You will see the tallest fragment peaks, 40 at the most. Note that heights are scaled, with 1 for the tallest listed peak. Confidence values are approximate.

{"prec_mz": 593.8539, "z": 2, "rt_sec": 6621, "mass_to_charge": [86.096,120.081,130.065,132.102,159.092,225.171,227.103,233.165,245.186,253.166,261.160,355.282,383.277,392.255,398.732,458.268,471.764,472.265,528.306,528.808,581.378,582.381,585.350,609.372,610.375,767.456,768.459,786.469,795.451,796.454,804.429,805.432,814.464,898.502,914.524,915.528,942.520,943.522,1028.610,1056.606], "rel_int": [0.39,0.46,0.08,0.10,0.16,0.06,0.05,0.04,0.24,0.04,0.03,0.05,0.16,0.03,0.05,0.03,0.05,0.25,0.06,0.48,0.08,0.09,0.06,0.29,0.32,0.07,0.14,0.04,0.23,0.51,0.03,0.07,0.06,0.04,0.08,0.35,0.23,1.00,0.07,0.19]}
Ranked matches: {"RLLPEWFLL": 0.99}
Elemental formula: C60H91N13O12
Calculated mass: 1185.6910 Da
Matched intensity: 40%
Bonds covered: 5 of 8
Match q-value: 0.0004
From protein: Neurexophilin-4 (NXPH4, O95158)
Taxon: Homo sapiens
Precursor neutral mass: 1185.693 Da
Ions assigned:
* 132.102 = y1
* 245.186 = y2
* 392.255 = y3
* 804.429 = y6
* 383.277 = b3
* 609.372 = b5
* 795.451 = b6
* 942.520 = b7
* 471.764 = b7(2+)
* 528.306 = b8(2+)
* 253.166 = b2-NH3
* 355.282 = a3
* 581.378 = a5
* 767.456 = a6
* 914.524 = a7
* 86.096 = L/I immonium
* 120.081 = F immonium
* 159.092 = W immonium

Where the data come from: Sample species: Homo sapiens. The sample: run type: fraction series; strain: SK-N-MC expressing HLA-A*02:01; material: cells; health: Ewing sarcoma; treatment: interferon gamma; dose: 100 IU/mL; time: 24 h; extract: HLA class I peptides (bb7.2 immunoprecipitation); fraction: 10. No protease step here; the peptides were measured undigested. Instrument = Orbitrap Fusion; fragmentation = HCD.